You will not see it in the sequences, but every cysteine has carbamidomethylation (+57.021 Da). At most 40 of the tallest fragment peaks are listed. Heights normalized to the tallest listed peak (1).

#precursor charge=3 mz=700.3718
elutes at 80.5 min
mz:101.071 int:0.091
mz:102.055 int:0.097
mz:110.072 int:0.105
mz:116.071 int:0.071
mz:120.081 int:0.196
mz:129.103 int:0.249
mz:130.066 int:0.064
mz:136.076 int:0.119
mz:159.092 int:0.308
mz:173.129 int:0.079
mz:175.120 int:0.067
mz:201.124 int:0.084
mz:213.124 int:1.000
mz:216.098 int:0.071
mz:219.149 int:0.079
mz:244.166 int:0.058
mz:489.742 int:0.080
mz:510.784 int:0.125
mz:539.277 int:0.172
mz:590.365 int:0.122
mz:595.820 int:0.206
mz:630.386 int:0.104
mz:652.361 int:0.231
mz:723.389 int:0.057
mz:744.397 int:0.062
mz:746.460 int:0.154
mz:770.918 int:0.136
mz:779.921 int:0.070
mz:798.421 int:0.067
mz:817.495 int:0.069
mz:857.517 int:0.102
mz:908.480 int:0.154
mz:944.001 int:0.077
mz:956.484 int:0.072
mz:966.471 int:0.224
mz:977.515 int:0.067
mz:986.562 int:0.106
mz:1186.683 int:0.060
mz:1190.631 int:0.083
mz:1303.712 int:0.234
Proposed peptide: RAVDAQHEAVILPSAWAAPP
Conf.: 0.90
Runners-up: none
Modifications: none
Formula: C95H147N27O27
Precursor mass error: -1.1 ppm
Share of listed intensity explained: 57%
Peptide ends: one end was not made by the enzyme
Order taken from the database: R1-A9, P13-S14, W16-A17
Marked peaks:
mz,ion
116.071,y1 +P
213.124,y2 +P
489.742,b9^2+
539.277,b10^2+ +V
1190.631,b11 +I
595.820,b11^2+
1303.712,b12 +L
652.361,b12^2+
744.397,b14^2+ +PS
779.921,b15^2+ +A
908.480,b17^2+ +WA
944.001,b18^2+ +A
770.918,b15-H2O^2+
101.071,immonium Q
102.055,immonium E
110.072,immonium H
159.092,immonium W

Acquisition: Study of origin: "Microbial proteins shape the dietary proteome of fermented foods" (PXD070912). Sample details: material: tempeh; extract: SDS lysate, S-Trap tryptic peptides. Proteins were subjected to digestion with trypsin. Instrument and fragmentation method: Orbitrap Exploris 480, HCD.